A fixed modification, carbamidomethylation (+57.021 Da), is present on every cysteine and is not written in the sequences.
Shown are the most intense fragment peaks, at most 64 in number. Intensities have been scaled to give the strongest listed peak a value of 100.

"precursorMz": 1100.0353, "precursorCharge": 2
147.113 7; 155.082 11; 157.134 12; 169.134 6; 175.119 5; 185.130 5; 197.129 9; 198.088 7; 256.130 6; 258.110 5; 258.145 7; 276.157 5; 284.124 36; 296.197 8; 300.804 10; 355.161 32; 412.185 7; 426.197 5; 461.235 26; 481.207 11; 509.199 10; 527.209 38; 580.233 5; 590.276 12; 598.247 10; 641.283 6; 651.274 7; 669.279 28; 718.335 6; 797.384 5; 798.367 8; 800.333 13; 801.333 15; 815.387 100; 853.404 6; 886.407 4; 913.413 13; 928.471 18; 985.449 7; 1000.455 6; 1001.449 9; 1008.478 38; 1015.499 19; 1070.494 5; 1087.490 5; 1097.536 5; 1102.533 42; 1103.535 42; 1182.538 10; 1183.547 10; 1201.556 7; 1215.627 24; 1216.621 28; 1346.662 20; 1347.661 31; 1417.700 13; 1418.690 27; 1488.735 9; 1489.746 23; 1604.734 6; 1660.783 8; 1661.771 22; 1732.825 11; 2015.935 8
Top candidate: AIPGEAGDAAMLSSLPQEGQEK
Posterior probability: 0.99
Modifications: none; Monoisotopic mass: 2198.0525 Da; Mass error: +1.6 ppm; Bonds covered: 15 of 21; Source protein: Regulator of microtubule dynamics protein 3 (Rmdn3, Q66H15); Taxon: Rattus norvegicus; Measured neutral mass: 2198.056 Da
Matched peaks:
y(1)	147.113
a(2)	157.134
b(2)	185.130
int GEA	258.110
y(2)-H2O	258.145
y(2)	276.157
int PGE	284.124
int PQE	355.161
int PQEG	412.185
y(4)	461.235
int PGEAGD	527.209
y(5)	590.276
int PQEGQE	669.279
y(6)	718.335
y(7)-H2O	797.384
y(7)-NH3	798.367
y(7)	815.387
b(10)	853.404
y(8)	928.471
y(9)	1015.499
b(12)	1097.536
y(10)	1102.533
y(10) iso1	1103.535
y(11)	1215.627
y(11) iso1	1216.621
y(12)	1346.662
y(12) iso1	1347.661
y(13)	1417.700
y(14)	1488.735
y(16)	1660.783

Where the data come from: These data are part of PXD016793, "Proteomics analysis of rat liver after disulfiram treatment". Organism: Rattus norvegicus. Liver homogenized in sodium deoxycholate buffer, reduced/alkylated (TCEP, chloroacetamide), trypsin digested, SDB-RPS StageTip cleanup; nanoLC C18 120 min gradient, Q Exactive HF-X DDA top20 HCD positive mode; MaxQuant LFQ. The sample: strain: Sprague-Dawley; material: liver; treatment: none (standard diet alone); dose: 0 mg/kg body weight; medium: standard diet; time: 12 weeks. Digest: trypsin. Spectra were acquired by HCD fragmentation.